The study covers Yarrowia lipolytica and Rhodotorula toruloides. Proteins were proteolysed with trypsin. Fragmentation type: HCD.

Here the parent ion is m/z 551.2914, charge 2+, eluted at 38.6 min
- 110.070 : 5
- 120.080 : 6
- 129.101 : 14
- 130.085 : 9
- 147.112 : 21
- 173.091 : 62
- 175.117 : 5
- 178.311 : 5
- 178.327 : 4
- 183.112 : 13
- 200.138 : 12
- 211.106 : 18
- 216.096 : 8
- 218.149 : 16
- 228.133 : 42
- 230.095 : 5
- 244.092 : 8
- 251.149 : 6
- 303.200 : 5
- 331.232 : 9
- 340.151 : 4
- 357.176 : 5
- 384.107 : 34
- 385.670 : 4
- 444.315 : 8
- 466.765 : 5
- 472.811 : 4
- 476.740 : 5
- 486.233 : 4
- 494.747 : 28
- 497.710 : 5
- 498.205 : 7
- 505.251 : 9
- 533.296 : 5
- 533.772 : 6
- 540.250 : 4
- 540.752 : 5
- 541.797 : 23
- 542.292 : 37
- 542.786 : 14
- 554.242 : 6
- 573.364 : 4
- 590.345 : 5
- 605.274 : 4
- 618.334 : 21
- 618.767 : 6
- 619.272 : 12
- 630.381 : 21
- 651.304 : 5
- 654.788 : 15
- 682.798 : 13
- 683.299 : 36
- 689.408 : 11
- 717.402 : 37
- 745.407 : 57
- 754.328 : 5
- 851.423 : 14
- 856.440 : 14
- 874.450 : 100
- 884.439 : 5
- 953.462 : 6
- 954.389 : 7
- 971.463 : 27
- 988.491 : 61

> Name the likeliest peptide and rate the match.
INEDGELLAK
Estimated probability: 99%

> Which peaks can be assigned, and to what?
129.101 -> y(1)-H2O, 130.085 -> y(1)-NH3, 147.112 -> y(1), 200.138 -> a(2), 211.106 -> b(2)-NH3, 216.096 -> internal NE-CO, 218.149 -> y(2), 228.133 -> b(2), 244.092 -> internal NE, 331.232 -> y(3), 340.151 -> b(3)-NH3, 357.176 -> b(3), 444.315 -> y(4), 486.233 -> y(9)-NH3²⁺, 494.747 -> y(9)²⁺, 542.292 -> parent-H2O²⁺, 542.786 -> parent-NH3²⁺, 573.364 -> y(5), 630.381 -> y(6), 745.407 -> y(7), 754.328 -> b(7)-NH3, 856.440 -> y(8)-H2O, 874.450 -> y(8), 884.439 -> b(8), 971.463 -> y(9)-NH3, 988.491 -> y(9)

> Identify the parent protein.
assimilatory sulfite reductase (NADPH) (AAT19DRAFT_10374, A0A2T0A0H7, Rhodotorula toruloides), residues 1015 to 1024 (not unique: other genes encoding it, 2).

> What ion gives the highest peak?
For m/z 874.450, the assignment is y(8): the last 8 residues (EDGELLAK), charge 1+.